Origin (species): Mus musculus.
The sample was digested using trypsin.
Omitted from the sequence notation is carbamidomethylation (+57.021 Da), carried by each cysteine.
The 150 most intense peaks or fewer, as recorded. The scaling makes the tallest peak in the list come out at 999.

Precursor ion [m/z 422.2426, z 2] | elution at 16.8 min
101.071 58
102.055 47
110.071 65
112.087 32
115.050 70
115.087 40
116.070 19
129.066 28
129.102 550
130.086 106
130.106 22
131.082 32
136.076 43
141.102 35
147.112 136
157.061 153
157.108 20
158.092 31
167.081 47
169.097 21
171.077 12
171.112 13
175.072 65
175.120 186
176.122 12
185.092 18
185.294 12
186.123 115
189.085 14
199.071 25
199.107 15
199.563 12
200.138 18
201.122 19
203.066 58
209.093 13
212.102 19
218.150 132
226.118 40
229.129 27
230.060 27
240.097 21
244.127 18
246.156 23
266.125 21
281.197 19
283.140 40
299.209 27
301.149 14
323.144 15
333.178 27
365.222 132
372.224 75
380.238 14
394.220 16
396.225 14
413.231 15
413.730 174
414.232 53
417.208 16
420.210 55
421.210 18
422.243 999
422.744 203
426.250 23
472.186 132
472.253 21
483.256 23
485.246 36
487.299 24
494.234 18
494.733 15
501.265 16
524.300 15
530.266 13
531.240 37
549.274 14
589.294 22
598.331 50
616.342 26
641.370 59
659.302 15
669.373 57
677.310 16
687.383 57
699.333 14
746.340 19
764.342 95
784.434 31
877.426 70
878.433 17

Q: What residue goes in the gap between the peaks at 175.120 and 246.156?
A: They sit 71.036 apart, and that matches alanine (A) (residue mass 71.037).

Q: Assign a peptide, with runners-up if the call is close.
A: RAEQLAR
Confidence in the match: very high

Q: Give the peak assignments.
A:
422.24 → parent(2+)
422.74 → parent(2+) iso1
175.12 → y1
413.73 → parent-17(2+)
641.37 → a6
101.07 → imm. Q
687.38 → y6
669.37 → b6
414.23 → parent-17(2+) iso1
598.33 → b5
102.06 → imm. E
485.25 → b4
112.09 → imm. R-17
158.09 → y1-17
229.13 → y2-17
616.34 → y5
487.30 → y4
246.16 → y2
157.11 → y1-18
176.12 → y1 iso1
Looks chimeric with: SDGKISEQSDAK (3+, m/z 422.20): y1 147.11, b2 203.07, y2 218.15, y3 333.18, y4 420.21, b5 501.27, y6 677.31, y7 764.34, y8 877.43